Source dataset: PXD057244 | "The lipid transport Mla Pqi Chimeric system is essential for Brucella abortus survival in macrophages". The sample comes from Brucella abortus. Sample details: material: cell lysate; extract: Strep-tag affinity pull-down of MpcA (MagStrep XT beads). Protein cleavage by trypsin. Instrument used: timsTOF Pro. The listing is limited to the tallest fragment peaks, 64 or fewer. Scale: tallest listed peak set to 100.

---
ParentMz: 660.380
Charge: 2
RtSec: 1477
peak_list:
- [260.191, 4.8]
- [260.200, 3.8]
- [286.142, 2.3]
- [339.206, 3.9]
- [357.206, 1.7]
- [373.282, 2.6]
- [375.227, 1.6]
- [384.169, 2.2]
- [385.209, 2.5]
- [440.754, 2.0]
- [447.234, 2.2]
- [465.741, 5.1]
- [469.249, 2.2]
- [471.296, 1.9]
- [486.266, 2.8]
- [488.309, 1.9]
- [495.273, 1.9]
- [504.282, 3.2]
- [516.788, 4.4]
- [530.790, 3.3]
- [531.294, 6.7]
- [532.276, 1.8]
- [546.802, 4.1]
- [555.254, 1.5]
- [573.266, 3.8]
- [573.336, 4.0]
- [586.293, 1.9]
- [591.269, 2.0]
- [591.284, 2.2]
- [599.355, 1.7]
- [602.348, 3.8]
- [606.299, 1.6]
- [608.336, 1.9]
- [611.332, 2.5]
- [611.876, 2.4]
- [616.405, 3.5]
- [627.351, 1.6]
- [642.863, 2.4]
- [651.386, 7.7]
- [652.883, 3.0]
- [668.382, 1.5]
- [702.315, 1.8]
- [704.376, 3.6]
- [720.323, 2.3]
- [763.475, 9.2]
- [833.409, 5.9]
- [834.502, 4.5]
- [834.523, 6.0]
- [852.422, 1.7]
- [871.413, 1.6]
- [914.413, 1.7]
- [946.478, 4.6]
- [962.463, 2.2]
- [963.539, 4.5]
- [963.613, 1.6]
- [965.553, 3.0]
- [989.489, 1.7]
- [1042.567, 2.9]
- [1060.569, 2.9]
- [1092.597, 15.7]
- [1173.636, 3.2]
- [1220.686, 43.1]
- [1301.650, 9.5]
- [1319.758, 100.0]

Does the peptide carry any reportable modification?
No, none to report.

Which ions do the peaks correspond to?
260.200 = y(2) +IK, 373.282 = y(3) +I, 488.309 = y(4) +D, 616.405 = y(5) +K, 763.475 = y(6) +F, 834.502 = y(7) +A, 963.539 = y(8) +E, 1092.597 = y(9) +E, 546.802 = y(9)^2, 1220.686 = y(10) +K, 1060.569 = b(9), 530.790 = b(9)^2, 1173.636 = b(10) +I, 339.206 = b(3)-H2O, 465.741 = b(8)-NH3^2, 1042.567 = b(9)-H2O, 651.386 = parent-H2O^2, 1319.758 = parent, 504.282 = int. FKDI

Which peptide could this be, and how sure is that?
{"VKEEAFKDIIK": 0.99}

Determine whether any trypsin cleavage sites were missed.
Count: 2. Location: after K2 and K7.

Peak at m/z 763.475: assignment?
m/z 763.475 corresponds to y(6), i.e. the last 6 residues (FKDIIK), charge 1+.